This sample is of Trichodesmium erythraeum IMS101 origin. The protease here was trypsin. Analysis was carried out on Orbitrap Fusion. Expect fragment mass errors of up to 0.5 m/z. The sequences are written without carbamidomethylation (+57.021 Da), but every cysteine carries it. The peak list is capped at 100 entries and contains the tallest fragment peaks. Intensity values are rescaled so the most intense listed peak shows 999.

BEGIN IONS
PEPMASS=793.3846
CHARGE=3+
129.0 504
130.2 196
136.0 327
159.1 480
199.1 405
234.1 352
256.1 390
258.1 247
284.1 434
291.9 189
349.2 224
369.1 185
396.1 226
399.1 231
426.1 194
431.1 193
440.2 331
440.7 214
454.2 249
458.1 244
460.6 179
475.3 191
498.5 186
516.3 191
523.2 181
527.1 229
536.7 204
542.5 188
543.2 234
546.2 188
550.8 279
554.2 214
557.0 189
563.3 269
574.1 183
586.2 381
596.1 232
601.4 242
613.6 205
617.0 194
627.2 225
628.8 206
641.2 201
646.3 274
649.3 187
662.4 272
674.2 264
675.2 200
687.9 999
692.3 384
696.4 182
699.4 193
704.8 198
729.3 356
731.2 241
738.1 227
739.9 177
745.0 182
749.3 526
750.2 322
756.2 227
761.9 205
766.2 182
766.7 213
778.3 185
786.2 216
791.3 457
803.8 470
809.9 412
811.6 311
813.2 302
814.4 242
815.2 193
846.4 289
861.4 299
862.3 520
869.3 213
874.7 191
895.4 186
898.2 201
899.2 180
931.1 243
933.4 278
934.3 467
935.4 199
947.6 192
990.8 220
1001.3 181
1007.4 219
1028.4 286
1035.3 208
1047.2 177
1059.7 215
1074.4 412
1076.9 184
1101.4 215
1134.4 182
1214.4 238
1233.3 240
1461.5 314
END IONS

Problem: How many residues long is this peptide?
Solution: 20 residues in total.

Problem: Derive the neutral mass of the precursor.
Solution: 2377.132 Da, i.e. (m/z − 1.00728) × 3.

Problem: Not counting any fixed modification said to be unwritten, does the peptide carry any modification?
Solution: The answer is no.

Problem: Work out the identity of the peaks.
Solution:
234.1,y(2) +SK
349.2,y(3) +D
563.3,y(5) +TI
692.3,y(6) +E
791.3,y(7) +V
627.2,y(11)²⁺
749.3,y(13)²⁺ +ED
813.2,y(14)²⁺ +E
1028.4,y(17)²⁺ +WDQ
1076.9,y(18)²⁺ +P
129.0,y(1)-H2O
546.2,y(5)-NH3
674.2,y(6)-H2O
199.1,a(2)
159.1,imm. W

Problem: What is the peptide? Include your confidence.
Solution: LIPWDQEEDFGEKVETIDSK [very strong, 99%]